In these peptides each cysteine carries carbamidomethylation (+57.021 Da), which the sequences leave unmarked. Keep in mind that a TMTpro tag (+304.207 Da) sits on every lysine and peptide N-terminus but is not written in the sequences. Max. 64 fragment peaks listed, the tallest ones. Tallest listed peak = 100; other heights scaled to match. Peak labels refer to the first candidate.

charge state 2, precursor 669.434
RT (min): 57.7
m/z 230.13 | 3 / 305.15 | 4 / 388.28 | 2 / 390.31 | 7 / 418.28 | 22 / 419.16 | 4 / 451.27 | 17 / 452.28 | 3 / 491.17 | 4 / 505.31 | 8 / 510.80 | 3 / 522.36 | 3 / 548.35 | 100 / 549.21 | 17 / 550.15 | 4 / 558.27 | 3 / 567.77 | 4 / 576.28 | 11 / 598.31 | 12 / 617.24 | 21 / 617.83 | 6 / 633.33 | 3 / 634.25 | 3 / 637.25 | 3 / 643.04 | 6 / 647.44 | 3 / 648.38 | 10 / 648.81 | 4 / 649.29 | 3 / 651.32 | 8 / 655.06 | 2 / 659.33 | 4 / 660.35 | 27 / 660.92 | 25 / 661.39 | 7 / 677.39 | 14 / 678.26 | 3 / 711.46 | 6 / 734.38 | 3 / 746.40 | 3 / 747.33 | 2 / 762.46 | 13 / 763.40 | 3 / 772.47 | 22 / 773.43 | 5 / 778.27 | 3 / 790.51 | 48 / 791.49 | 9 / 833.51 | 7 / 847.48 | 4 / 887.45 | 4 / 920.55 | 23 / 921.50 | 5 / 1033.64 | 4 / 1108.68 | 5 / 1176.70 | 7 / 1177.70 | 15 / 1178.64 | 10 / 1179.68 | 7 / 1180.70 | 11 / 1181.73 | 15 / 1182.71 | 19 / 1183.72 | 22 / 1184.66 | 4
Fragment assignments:
  390.31 a1
  418.28 b1
  419.16 b1+i
  451.27 y1
  452.28 y1+i
  505.31 b2
  548.35 y2 or a3
  558.27 b3-H2O
  576.28 b3
  659.33 b4-H2O
  660.35 precursor-H2O²⁺
  661.39 y3
  677.39 b4
  678.26 b4+i
  762.46 y4
  763.40 y4+i
  772.47 b5-H2O
  773.43 b5-H2O+i
  790.51 b5
  791.49 b5+i
  833.51 y5
  887.45 b6
  920.55 y6
  921.50 y6+i
Sequence: LSATIPK [low] or ISATIPK [low]
These differ only by I and L, which have the same mass.
Neutral mass: 1336.853 Da

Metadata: The sample is from Homo sapiens. Experimental condition: strain: Ramos; material: cells; extract: streptavidin enrichment of probe-labelled proteins (protein-directed ABPP); method: TMT multiplex, MS3, Orbitrap; multiplexed conditions: DMSO or competitors FWG-1A, FWG-1B, FWG-2A, FWG-2B (50 µM, 3 h) followed by alkyne probes FWG-3A, FWG-3B, FWG-4A, FWG-4B (10 µM, 1 h); fraction: 09. Proteolysis was carried out with trypsin. Peptide fragmentation: CID. Fragments were measured at unit resolution, so match them within 0.5 m/z.